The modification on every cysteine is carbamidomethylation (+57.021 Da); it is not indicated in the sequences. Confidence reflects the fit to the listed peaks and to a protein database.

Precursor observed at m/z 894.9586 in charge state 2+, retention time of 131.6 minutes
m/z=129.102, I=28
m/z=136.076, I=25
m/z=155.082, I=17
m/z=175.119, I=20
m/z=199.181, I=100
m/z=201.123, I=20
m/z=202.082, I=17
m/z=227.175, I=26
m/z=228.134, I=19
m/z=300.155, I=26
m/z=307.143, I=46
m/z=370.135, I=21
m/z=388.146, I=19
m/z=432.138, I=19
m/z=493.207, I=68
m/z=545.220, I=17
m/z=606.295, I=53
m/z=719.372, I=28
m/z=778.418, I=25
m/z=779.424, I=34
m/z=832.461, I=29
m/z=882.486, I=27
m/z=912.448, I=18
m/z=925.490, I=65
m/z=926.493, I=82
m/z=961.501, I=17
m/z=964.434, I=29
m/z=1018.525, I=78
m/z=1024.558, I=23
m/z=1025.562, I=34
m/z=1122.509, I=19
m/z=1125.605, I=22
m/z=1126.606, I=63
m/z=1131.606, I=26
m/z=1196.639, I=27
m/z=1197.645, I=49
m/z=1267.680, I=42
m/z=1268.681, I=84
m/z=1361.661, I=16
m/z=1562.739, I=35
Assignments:
- y2 +CK, 307.143
- y4 +GE, 493.207
- y5 +L, 606.295
- y6 +L, 719.372
- y7 +L, 832.461
- y8 +E, 961.501
- y9 +G, 1018.525
- y10 +L, 1131.606
- y12 +DD, 1361.661
- y14 +SN, 1562.739
- b2 +LI, 227.175
- y1-H2O, 129.102
- a2, 199.181
- internal LGE, 300.155
- internal SNDD, 432.138
Candidate: LISNDDLGELLLGECK (99%)
Formula: C76H129N19O28S | Calculated monoisotopic mass: 1787.8975 Da | Precursor mass error: +2.9 ppm | Backbone bonds with an ion: 10 of 15 | Neutral mass: 1787.903 Da | Residues whose order the peaks leave open: S3-N4, G13-E14, C15-K16

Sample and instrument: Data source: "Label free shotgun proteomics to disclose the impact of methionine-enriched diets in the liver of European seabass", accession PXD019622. Sample from Dicentrarchus labrax. European seabass juveniles were fed plant-based diets with four dietary methionine levels (0.77%, 1%, 1.36% and 1.66% w/w; 1% is the reference diet) for 85 days in triplicate tanks. Liver proteomes of three fish per tank (nine per diet) were compared by label-free shotgun proteomics to assess the hepatic response to methionine supplementation. The sample: material: liver; time: 85 days of feeding. Digest: trypsin. Source instrument: Q Exactive.